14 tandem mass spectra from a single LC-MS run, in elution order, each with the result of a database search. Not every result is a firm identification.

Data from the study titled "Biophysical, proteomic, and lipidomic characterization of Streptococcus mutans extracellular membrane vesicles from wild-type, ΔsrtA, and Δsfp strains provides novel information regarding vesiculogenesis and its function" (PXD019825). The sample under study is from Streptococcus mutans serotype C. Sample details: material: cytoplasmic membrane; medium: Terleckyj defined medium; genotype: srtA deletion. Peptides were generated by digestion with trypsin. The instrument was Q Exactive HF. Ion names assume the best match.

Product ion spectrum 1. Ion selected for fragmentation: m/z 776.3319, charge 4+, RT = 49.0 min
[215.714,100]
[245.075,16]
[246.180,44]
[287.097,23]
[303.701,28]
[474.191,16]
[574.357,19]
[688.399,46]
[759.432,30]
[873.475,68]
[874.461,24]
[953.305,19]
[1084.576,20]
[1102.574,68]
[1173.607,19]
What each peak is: 246.180 = y2+, 574.357 = y5+, 688.399 = y6+, 759.432 = y7+, 873.475 = y8+, 1102.574 = y11+, 1173.607 = y12+, 287.097 = b3+, 953.305 = b9+, 1084.576 = y11-H2O+, 245.075 = internal-DE
Proposed peptides:
#1 N(deam)GNYDTGDDASDETASNSNAGTANANSQIVK: 0.80
#2 NGN(deam)YDTGDDASDETASNSNAGTANANSQIVK: 0.05

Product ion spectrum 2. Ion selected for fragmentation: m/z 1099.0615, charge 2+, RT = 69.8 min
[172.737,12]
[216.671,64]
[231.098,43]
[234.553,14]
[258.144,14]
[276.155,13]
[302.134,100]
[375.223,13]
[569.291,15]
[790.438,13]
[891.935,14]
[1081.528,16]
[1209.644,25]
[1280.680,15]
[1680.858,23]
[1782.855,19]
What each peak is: 276.155 = y2+, 375.223 = y3+, 790.438 = y7+, 1209.644 = y10+, 1280.680 = y11+, 1680.858 = y15+, 231.098 = b2+, 302.134 = b3+, 258.144 = y2-H2O+, 569.291 = b6-H2O+
Proposed peptides:
#1 TEALTAEEAAKQYTNSLVEK isolated at M+1: 0.90
From protein: Aldehyde-alcohol dehydrogenase (adhE, A0AAX1K2M4) | Residues the ladder does not order: T1-E2, L4-T5, A6-A9, K11-Y13, T14-L17, E19-K20

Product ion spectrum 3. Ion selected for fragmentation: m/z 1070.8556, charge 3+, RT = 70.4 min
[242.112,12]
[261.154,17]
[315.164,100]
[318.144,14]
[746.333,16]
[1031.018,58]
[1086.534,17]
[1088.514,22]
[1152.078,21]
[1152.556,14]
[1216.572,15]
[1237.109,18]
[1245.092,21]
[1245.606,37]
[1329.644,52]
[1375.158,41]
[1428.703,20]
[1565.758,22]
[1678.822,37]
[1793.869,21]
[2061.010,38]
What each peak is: 261.154 = y2+, 746.333 = y7+, 1088.514 = y10+, 1216.572 = y11+, 1329.644 = y12+, 1428.703 = y13+, 1565.758 = y14+, 1678.822 = y15+, 1793.869 = y16+, 2061.010 = y19+, 1031.018 = y19++, 1152.556 = y21++, 1245.606 = y23++, 1375.158 = y26++, 315.164 = b3+, 1086.534 = y20-H2O++, 1237.109 = y23-NH3++
Proposed peptides:
#1 SQVFSTAADNQ(deam)PAVDIHVLQGERPMAADNK: 0.45
#2 SQVFSTAADN(deam)QPAVDIHVLQGERPMAADNK: 0.35
#3 SQVFSTAADNQPAVDIHVLQGERPMAADNK isolated at M+1: 0.05
#4 other: 0.15
From protein: Chaperone protein DnaK (dnaK, O06942)

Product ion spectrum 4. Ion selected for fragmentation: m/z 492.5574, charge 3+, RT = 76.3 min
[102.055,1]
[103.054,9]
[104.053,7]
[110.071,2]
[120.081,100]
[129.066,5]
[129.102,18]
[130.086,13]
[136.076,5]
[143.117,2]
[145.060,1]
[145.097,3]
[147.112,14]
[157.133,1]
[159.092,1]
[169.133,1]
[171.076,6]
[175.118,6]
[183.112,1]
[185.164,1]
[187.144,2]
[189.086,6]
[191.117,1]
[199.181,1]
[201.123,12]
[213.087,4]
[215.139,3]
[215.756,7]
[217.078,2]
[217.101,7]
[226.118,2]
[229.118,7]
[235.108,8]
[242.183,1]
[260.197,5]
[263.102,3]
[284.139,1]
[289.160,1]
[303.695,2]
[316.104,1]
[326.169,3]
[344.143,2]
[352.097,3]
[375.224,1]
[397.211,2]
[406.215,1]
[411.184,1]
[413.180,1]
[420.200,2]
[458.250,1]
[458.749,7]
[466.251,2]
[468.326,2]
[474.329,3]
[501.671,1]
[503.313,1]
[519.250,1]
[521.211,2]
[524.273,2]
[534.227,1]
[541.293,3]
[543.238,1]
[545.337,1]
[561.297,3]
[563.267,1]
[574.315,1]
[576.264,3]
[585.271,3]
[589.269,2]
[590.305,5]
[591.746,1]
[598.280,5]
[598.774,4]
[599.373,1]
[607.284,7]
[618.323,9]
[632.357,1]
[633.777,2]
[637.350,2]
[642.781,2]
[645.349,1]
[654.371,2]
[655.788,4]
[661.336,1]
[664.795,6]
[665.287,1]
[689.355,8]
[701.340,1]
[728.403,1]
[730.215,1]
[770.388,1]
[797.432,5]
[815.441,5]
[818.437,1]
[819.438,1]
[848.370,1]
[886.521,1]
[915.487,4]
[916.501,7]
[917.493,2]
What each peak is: 147.112 = y1+, 260.197 = y2+, 187.144 = y3++, 474.329 = y4+, 406.215 = y7++, 607.284 = y11++, 664.795 = y12++, 263.102 = b2+, 129.102 = y1-H2O+, 130.086 = y1-NH3+, 397.211 = y7-H2O++, 519.250 = y9-H2O++, 598.280 = y11-H2O++, 598.774 = y11-NH3++, 655.788 = y12-H2O++, 235.108 = a2+, 215.139 = internal-TI, 102.055 = immonium E, 120.081 = immonium F
Proposed peptides:
#1 FDGTEDAVETIIK with a calcium ion in place of two protons (+37.947 Da); the site is not settled: 0.90
From protein: Enolase (eno, Q8DTS9)

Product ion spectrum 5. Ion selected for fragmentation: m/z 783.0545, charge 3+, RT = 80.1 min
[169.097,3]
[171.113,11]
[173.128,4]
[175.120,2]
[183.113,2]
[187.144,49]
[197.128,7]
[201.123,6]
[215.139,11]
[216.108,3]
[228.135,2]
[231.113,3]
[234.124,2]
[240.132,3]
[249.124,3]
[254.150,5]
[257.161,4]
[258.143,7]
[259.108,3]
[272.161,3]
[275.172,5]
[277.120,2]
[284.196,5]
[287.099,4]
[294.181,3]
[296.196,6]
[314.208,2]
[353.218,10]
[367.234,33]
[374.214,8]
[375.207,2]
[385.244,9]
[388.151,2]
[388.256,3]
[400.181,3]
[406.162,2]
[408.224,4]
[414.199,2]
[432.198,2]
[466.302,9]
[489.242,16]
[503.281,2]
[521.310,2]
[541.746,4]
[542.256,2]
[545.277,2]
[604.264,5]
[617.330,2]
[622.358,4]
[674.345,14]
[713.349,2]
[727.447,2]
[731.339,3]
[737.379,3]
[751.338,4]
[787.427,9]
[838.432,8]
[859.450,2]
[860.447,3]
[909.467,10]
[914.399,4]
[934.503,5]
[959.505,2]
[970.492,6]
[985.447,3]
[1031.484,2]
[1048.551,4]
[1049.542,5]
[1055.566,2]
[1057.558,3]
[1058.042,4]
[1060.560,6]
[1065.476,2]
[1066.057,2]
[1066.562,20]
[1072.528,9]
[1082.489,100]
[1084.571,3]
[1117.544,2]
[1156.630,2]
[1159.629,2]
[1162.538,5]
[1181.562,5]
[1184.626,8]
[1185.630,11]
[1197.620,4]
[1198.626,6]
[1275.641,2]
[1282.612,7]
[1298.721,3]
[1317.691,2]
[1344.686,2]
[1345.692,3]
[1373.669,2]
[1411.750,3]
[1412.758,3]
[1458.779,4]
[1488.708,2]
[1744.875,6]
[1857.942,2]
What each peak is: 294.181 = y2+, 408.224 = y3+, 521.310 = y4+, 622.358 = y5+, 737.379 = y6+, 838.432 = y7+, 909.467 = y8+, 1072.528 = y9+, 1185.630 = y10+, 1373.669 = y12+, 1488.708 = y13+, 1117.544 = y21++, 201.123 = b2+, 258.143 = b3+, 859.450 = b9+, 1031.484 = b11+, 1162.538 = b12+, 1275.641 = b13+, 183.113 = b2-H2O+, 240.132 = b3-H2O+, 414.199 = b5-H2O+, 713.349 = b8-H2O+, 173.128 = a2+
Proposed peptides:
#1 ISGSSIGEKN(deam)GMIYATDTLNFK: 0.98
Residues the ladder does not order: S4-K9, F21-K22

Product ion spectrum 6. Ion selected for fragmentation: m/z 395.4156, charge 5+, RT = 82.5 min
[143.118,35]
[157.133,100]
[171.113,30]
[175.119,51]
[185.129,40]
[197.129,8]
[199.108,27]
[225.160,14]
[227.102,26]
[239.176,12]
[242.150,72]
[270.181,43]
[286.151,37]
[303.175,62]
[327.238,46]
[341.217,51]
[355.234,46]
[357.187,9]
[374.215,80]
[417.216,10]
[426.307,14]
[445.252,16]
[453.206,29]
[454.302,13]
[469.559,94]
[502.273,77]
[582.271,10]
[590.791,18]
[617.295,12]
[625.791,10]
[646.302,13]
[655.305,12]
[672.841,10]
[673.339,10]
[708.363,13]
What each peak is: 175.119 = y1+, 303.175 = y2+, 374.215 = y3+, 445.252 = y4+, 502.273 = y5+, 590.791 = y11++, 655.305 = y12++, 469.559 = y13+++, 185.129 = b2+, 242.150 = b3+, 355.234 = b4+, 454.302 = b5+, 286.151 = y2-NH3+, 357.187 = y3-NH3+, 582.271 = y11-NH3++, 646.302 = y12-H2O++, 157.133 = a2+, 327.238 = a4+, 426.307 = a5+, 143.118 = internal-IG-CO, 171.113 = internal-IG, 199.108 = internal-PE-CO, 227.102 = internal-PE, 270.181 = internal-GLV
Proposed peptides:
#1 AIGLVIPELNGKLDGAAQR, carrying a calcium ion in place of two protons (+37.947 Da) at an undetermined site: 0.90
From protein: Glyceraldehyde-3-phosphate dehydrogenase (gapC, Q8DVV3)

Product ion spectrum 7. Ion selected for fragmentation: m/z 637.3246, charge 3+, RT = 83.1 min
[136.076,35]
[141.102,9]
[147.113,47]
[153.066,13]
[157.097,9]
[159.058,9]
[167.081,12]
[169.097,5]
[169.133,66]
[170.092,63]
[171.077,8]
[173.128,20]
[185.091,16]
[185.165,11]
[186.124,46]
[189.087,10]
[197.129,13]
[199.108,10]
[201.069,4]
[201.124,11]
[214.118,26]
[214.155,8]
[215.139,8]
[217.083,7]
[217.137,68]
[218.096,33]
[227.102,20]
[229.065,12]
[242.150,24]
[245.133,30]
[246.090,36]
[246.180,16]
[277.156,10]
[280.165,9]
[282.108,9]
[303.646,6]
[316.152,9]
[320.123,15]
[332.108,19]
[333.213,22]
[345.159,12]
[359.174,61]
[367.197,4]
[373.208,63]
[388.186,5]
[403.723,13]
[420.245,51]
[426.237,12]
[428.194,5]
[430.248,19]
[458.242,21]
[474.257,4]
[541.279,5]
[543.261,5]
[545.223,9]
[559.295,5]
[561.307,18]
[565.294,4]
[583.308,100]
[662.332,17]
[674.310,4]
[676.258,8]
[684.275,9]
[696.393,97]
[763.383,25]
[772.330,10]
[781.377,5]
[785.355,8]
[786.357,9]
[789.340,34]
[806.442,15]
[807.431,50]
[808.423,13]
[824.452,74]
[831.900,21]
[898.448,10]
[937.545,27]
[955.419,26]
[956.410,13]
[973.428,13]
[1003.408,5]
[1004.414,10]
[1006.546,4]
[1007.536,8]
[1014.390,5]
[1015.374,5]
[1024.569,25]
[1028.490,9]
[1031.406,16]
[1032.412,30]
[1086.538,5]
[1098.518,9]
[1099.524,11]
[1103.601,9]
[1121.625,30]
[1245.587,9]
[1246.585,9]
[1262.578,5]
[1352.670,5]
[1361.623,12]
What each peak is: no ion series assigned
Proposed peptides: no confident match

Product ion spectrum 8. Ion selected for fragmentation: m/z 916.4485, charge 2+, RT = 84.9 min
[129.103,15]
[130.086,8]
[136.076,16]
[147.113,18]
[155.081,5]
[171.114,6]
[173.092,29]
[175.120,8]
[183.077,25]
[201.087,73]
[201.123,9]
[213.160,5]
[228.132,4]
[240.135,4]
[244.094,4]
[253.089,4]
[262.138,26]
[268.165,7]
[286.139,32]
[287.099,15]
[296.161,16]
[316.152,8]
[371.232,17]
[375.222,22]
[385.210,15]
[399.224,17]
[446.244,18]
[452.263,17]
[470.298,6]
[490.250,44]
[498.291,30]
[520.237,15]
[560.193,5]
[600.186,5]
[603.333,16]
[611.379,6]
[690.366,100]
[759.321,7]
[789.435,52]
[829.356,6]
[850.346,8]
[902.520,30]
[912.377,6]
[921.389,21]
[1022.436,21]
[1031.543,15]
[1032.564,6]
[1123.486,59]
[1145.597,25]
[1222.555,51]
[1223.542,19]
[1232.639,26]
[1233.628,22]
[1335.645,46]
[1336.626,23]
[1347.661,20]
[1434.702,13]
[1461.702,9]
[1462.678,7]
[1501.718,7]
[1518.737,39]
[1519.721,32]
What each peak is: 147.113 = y1+, 262.138 = y2+, 375.222 = y3+, 490.250 = y4+, 603.333 = y5+, 690.366 = y6+, 789.435 = y7+, 902.520 = y8+, 1145.597 = y10+, 1232.639 = y11+, 1347.661 = y12+, 1461.702 = y13+, 1518.737 = y14+, 201.087 = b2+, 129.103 = y1-H2O+, 130.086 = y1-NH3+, 183.077 = b2-H2O+, 296.161 = b3-H2O+, 912.377 = b9-H2O+, 173.092 = a2+, 171.114 = internal-IG, 201.123 = internal-SL, 213.160 = internal-LV, 244.094 = internal-NE, 287.099 = internal-GNN(deam), 316.152 = internal-SLD
Proposed peptides:
#1 EAIGNN(deam)SNELVSLDLDK: 0.90
From protein: Septation ring formation regulator EzrA (ezrA, Q8DTQ3) | Residues the ladder does not order: E1-A2, N8-E9

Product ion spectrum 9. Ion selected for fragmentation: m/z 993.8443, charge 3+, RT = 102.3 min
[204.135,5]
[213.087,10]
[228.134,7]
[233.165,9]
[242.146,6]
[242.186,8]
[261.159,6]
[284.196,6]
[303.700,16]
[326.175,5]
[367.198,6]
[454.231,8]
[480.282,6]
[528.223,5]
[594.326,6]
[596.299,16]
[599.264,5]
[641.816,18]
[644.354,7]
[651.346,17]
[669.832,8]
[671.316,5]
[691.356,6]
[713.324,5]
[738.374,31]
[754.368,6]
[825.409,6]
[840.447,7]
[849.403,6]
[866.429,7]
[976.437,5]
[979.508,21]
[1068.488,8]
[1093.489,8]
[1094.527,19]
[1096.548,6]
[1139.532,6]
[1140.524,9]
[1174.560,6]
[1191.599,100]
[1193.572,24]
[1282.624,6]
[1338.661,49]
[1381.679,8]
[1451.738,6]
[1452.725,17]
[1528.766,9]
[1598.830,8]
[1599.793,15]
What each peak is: 367.198 = y3+, 480.282 = y4+, 594.326 = y5+, 651.346 = y6+, 326.175 = y6++, 738.374 = y7+, 866.429 = y8+, 979.508 = y9+, 1094.527 = y10+, 1191.599 = y11+, 596.299 = y11++, 1338.661 = y12+, 669.832 = y12++, 1451.738 = y13+, 1598.830 = y14+, 242.186 = b2+, 840.447 = b8+, 1096.548 = b11+, 1282.624 = b13+, 641.816 = b13++, 1381.679 = b14+, 691.356 = b14++, 1528.766 = b15+, 849.403 = y8-NH3+, 1174.560 = y11-NH3+, 261.159 = b5-H2O++, 213.087 = internal-PD, 228.134 = internal-NI, 454.231 = internal-PDLQ, 599.264 = internal-PESDVA
Proposed peptides:
#1 IKAPESDVAGQAN(deam)VFIFPDLQSGNIGYK: 0.85
#2 IKAPESDVAGQ(deam)ANVFIFPDLQSGNIGYK: 0.10
Same sequence; the site is what is uncertain.
From protein: Phosphate acetyltransferase (pta, A0AAX1K515) | Residues the ladder does not order: I1-K2, A3-V8, A9-Q11, A12-N13, G26-K28

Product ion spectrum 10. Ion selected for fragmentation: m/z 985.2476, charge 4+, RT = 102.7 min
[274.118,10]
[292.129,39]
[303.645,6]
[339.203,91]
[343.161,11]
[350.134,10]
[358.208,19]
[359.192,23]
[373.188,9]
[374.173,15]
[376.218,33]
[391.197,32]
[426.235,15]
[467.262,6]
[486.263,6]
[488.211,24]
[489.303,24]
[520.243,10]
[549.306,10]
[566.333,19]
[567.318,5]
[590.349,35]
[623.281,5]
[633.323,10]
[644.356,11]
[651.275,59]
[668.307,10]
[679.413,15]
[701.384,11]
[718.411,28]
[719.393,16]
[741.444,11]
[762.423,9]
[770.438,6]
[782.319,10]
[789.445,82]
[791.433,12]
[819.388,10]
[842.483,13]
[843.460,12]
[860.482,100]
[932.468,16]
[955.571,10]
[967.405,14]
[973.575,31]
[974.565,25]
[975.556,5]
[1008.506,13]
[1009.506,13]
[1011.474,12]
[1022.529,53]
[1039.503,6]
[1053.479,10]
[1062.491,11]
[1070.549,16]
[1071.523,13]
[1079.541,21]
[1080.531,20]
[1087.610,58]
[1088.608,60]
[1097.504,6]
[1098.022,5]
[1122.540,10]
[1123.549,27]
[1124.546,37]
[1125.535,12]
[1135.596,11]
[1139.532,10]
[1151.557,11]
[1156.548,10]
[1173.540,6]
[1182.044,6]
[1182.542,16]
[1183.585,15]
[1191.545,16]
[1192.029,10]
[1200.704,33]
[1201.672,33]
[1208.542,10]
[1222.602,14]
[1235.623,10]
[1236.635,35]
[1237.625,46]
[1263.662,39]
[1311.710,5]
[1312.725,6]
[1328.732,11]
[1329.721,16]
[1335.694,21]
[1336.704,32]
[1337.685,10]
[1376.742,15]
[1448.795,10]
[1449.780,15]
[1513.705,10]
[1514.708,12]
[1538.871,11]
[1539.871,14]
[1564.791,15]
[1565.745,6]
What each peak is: 376.218 = y3+, 489.303 = y4+, 590.349 = y5+, 718.411 = y6+, 789.445 = y7+, 860.482 = y8+, 973.575 = y9+, 1201.672 = y11+, 1539.871 = y14+, 770.438 = y14++, 292.129 = b2+, 391.197 = b3+, 668.307 = b5+, 1156.548 = b20++, 358.208 = y3-H2O+, 359.192 = y3-NH3+, 701.384 = y6-NH3+, 843.460 = y8-NH3+, 274.118 = b2-H2O+, 373.188 = b3-H2O+, 374.173 = b3-NH3+, 488.211 = b4-NH3+, 651.275 = b5-NH3+, 782.319 = b6-NH3+, 967.405 = b8-NH3+, 1208.542 = b10-NH3+, 1514.708 = b13-H2O+, 1097.504 = b19-NH3++, 1191.545 = b21-NH3++, 339.203 = internal-PLQ, 426.235 = internal-SPLQ
Proposed peptides:
#1 QYVNYMNAQLGIHQTYNTATSPLQLN(deam)LAAQTIQTK: 0.40
#2 QYVNYMNAQLGIHQTYNTATSPLQ(deam)LNLAAQTIQTK: 0.40
#3 other: 0.20
Same sequence; the site is what is uncertain.

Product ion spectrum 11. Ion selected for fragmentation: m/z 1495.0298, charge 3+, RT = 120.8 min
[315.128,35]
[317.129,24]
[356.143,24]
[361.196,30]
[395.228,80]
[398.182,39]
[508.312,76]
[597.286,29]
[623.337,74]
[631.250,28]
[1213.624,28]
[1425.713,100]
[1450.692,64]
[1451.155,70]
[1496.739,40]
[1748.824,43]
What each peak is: 395.228 = y3+, 508.312 = y4+, 623.337 = y5+, 1213.624 = y10+, 1425.713 = y12+, 1496.739 = y13+, 1450.692 = y26++, 1748.824 = y31++, 315.128 = b3+, 631.250 = b6+, 317.129 = internal-C(cam)GV, 356.143 = internal-PEE, 398.182 = internal-NPW
Proposed peptides:
#1 ANEC(cam)GVLENPWNQAPEEAFGITN(deam)SVEEAPDKAEYVDITFK: 0.80
#2 other: 0.20

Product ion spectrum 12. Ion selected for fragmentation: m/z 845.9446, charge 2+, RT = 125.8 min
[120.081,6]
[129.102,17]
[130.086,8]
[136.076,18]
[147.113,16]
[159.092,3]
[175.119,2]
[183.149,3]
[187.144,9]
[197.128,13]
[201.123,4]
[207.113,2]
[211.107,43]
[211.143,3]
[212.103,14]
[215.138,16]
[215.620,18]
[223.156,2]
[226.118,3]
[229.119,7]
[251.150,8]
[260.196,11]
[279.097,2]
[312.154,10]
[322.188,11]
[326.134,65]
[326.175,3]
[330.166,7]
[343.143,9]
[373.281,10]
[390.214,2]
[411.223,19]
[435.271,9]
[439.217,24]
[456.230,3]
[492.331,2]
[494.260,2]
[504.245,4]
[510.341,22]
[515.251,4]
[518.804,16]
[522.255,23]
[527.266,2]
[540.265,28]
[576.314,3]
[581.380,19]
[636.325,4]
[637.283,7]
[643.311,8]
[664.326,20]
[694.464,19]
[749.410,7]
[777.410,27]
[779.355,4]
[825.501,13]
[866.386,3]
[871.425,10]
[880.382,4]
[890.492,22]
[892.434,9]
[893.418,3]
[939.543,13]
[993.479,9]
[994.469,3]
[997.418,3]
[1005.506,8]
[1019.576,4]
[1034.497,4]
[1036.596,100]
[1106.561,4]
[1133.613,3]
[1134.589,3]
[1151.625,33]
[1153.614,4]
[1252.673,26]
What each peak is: 147.113 = y1+, 260.196 = y2+, 373.281 = y3+, 510.341 = y4+, 581.380 = y5+, 694.464 = y6+, 825.501 = y7+, 939.543 = y8+, 1036.596 = y9+, 518.804 = y9++, 1151.625 = y10+, 576.314 = y10++, 1252.673 = y11+, 211.107 = b2+, 326.134 = b3+, 439.217 = b4+, 540.265 = b5+, 866.386 = b8+, 997.418 = b9+, 129.102 = y1-H2O+, 130.086 = y1-NH3+, 492.331 = y4-H2O+, 1019.576 = y9-NH3+, 1133.613 = y10-H2O+, 1134.589 = y10-NH3+, 522.255 = b5-H2O+, 637.283 = b6-H2O+, 411.223 = a4+, 187.144 = internal-LT-CO, 197.128 = internal-LT-H2O, 201.123 = internal-DL-CO, 212.103 = internal-PN, 215.138 = internal-LT, 223.156 = internal-HL-CO, 229.119 = internal-DL, 251.150 = internal-HL, 312.154 = internal-DLT-H2O, 322.188 = internal-LAH, 330.166 = internal-DLT, 343.143 = internal-PNM, 435.271 = internal-LAHL, 456.230 = internal-PNML, 527.266 = internal-PNMLA, 664.326 = internal-PNMLAH
Proposed peptides:
#1 IN(-nh3)DLTDPNMLAHLLK: 0.75
#2 other: 0.25

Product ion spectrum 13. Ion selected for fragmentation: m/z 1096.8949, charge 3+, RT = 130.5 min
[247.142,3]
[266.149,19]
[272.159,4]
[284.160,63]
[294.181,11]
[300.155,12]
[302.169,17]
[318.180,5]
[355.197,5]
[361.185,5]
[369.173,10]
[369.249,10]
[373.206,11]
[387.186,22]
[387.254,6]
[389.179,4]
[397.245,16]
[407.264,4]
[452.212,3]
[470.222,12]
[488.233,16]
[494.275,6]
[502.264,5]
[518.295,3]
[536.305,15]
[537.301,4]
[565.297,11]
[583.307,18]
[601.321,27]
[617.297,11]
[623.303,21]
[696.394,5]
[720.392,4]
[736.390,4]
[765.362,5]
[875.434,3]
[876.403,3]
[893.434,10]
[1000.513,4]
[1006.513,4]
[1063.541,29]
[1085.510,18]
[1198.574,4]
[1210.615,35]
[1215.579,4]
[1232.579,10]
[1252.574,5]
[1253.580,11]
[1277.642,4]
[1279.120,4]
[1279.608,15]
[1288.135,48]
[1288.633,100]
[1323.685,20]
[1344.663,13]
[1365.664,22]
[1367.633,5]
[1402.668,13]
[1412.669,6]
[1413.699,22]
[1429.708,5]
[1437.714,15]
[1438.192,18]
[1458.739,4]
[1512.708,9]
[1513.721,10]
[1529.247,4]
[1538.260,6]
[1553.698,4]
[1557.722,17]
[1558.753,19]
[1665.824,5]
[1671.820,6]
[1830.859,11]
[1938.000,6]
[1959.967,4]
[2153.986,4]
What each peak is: 294.181 = y2+, 407.264 = y3+, 536.305 = y4+, 893.434 = y7+, 1006.513 = y8+, 1063.541 = y9+, 1210.615 = y10+, 1323.685 = y11+, 1830.859 = y15+, 1288.135 = y22++, 1344.663 = y23++, 1437.714 = y25++, 302.169 = b3+, 601.321 = b6+, 518.295 = y4-H2O+, 875.434 = y7-H2O+, 876.403 = y7-NH3+, 1279.120 = y22-H2O++, 1279.608 = y22-NH3++, 1529.247 = y27-NH3++, 284.160 = b3-H2O+, 397.245 = b4-H2O+, 583.307 = b6-H2O+, 696.394 = b7-H2O+, 272.159 = internal-SIA, 300.155 = internal-IAD, 318.180 = internal-IFG, 373.206 = internal-TSIA, 387.186 = internal-SIAD, 389.179 = internal-PAGY, 502.264 = internal-PAGYI, 1288.633 = y22++ iso1
Proposed peptides:
#1 ITSIADIPAGYIDKENELIFGIQNDELFK with a sodium ion in place of a proton (+21.982 Da) (unlocalised): 0.40
#2 other: 0.60

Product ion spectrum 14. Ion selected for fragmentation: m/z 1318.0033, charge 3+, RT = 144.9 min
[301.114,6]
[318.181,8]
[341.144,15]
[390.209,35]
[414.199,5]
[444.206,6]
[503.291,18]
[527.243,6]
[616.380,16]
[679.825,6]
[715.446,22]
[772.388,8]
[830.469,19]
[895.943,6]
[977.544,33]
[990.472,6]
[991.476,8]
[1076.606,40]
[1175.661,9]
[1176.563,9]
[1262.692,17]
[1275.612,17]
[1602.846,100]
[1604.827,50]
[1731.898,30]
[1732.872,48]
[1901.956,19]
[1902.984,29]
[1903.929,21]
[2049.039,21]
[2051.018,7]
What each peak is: 390.209 = y3+, 503.291 = y4+, 616.380 = y5+, 715.446 = y6+, 830.469 = y7+, 977.544 = y8+, 1076.606 = y9+, 1175.661 = y10+, 1262.692 = y11+, 1602.846 = y14+, 1731.898 = y15+, 2049.039 = y18+, 990.472 = b9+, 1176.563 = b11+, 1275.612 = b12+, 895.943 = b17++, 1903.929 = b18+, 2051.018 = b19+, 772.388 = b7-H2O+, 679.825 = b13-H2O++, 318.181 = internal-IFG, 341.144 = internal-EPN, 527.243 = internal-PNESV
Proposed peptides:
#1 LFDQTGKEAGEVTLN(deam)DAIFGIEPNESVVFDVIISQR: 0.50
#2 LFDQTGKEAGEVTLNDAIFGIEPNESVVFDVIISQR isolated at M+1: 0.30
#3 other: 0.20
A deamidated peptide is hard to tell from a heavier isotope of the unmodified one.